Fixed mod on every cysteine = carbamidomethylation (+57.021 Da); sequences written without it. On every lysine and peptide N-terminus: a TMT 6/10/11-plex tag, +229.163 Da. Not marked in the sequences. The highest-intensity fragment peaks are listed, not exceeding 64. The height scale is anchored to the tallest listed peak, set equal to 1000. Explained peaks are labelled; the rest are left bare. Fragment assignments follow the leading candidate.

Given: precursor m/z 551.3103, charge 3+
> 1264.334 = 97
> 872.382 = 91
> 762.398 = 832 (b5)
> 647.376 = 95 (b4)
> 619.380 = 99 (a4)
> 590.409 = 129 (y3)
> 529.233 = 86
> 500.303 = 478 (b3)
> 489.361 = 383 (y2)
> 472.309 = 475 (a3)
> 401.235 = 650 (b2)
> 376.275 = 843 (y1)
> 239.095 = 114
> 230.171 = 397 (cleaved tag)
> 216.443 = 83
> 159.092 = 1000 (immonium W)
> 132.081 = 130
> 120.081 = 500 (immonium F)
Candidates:
1. GNVFDWNTIK (confident, 99%)
Modified residues: only the fixed ones
Formula: C71[13C]8H120N16[15N]2O20
Calculated monoisotopic mass: 1650.9135 Da
Measured neutral mass: 1650.909 Da

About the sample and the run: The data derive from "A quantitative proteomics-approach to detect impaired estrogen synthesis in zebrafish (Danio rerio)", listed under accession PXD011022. The sample analysed here came from Danio rerio. Zebrafish were exposed for 21 days to the aromatase inhibitor fadrozole at 0, 0.1, 1 and 10 µg/L in a fish short-term reproduction assay to link aromatase inhibition with reproductive effects. Liver and gonad proteomes of each sex were quantified by TMT-6plex, with the dose groups and replicates pooled into one multiplexed run per tissue. Enzymatic digestion was performed using trypsin. Which instrument? Q Exactive.